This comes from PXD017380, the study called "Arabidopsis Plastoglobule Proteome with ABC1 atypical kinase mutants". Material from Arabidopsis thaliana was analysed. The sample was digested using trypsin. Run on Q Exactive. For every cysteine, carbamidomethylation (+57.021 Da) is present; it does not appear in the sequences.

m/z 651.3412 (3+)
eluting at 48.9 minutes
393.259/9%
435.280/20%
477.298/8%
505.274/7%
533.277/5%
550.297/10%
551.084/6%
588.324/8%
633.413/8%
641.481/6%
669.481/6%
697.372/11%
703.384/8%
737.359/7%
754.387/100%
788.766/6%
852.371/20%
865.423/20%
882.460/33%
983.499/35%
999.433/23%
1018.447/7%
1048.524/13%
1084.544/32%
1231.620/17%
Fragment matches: 435.280 y3 | 533.277 y4-NH3 | 550.297 y4 | 697.372 y5 | 703.384 b6-H2O | 737.359 y6-NH3 | 754.387 y6 | 865.423 y7-NH3 | 882.460 y7 | 983.499 y8 | 1084.544 y9 | 1231.620 y10
Top hit: YSIPLFFTTQGFDIFR - 99%
Modifications: none
Chemical formula: C96H134N20O24
Precursor error: +7.1 ppm
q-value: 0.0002
Observed mass: 1951.002 Da